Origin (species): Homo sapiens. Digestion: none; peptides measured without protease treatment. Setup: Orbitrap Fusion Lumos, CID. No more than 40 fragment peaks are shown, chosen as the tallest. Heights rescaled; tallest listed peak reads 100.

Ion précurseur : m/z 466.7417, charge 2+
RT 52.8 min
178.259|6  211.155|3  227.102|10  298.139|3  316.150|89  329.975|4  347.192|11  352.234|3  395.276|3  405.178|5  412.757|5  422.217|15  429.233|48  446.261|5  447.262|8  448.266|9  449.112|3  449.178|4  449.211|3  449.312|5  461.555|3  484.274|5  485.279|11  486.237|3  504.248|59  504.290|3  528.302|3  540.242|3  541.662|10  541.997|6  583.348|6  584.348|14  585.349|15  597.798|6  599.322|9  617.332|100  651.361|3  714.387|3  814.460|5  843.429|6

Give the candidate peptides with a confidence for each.
SM(+15.99)AVVIPEA (firm, 99%)

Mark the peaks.
- internal-PE, 227.10
- y3-18, 298.14
- y3, 316.15
- b4, 405.18
- y4, 429.23
- b5-18, 486.24
- b5, 504.25
- y5, 528.30
- b6-18, 599.32
- b6, 617.33
- b7, 714.39
- b8, 843.43
Another precursor seems to contribute: VVDAVVTQV [z=2] - y3 347.19, y4 446.26, b5 484.27, b6 583.35